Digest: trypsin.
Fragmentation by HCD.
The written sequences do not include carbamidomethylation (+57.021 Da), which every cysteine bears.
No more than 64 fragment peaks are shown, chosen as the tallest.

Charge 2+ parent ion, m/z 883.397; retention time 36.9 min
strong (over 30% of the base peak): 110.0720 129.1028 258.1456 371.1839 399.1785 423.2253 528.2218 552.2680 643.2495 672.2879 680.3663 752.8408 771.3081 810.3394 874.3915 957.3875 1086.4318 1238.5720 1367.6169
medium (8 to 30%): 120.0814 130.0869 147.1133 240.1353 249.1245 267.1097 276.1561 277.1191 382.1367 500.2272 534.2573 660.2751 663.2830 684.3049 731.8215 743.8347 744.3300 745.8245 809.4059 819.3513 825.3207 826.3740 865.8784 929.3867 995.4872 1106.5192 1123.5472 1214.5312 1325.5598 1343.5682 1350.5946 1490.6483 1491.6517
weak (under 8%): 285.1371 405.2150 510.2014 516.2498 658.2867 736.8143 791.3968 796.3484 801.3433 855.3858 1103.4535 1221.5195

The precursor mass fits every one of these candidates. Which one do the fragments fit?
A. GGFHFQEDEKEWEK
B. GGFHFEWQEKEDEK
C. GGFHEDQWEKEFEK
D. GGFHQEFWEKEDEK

The answer is GGFHEDQWEKEFEK, option C. The matched b and y ions number 10 for A, 10 for B, 25 for C and 10 for D.

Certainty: very high
Fragment matches: 110.0720 (imm(H)); 120.0814 (imm(F)); 129.1028 (y1-H2O); 130.0869 (y1-NH3); 147.1133 (y1); 249.1245 (int(EF-CO)); 258.1456 (y2-H2O); 267.1097 (int(HE)); 276.1561 (y2); 277.1191 (int(EF)); 285.1371 (int(FH)); 371.1839 (a4); 382.1367 (int(HED)); 399.1785 (b4); 405.2150 (y3-H2O); 423.2253 (y3); 500.2272 (a5); 528.2218 (b5); 534.2573 (y4-H2O); 552.2680 (y4); 643.2495 (b6); 663.2830 (b11-H2O++); 672.2879 (b11++); 680.3663 (y5); 684.3049 (y10++); 736.8143 (b12-H2O++); 743.8347 (y11-H2O++); 744.3300 (y11-NH3++); 745.8245 (b12++); 752.8408 (y11++); 771.3081 (b7); 791.3968 (y6-H2O); 801.3433 (b13-H2O++); 809.4059 (y6); 810.3394 (b13++); 826.3740 (y12++); 874.3915 (prec-H2O++); 929.3867 (a8); 957.3875 (b8); 995.4872 (y7); 1086.4318 (b9); 1106.5192 (y8-NH3); 1123.5472 (y8); 1214.5312 (b10); 1238.5720 (y9); 1325.5598 (b11-H2O); 1343.5682 (b11); 1350.5946 (y10-NH3); 1367.6169 (y10); 1490.6483 (b12); 1491.6517 (b12 M+1)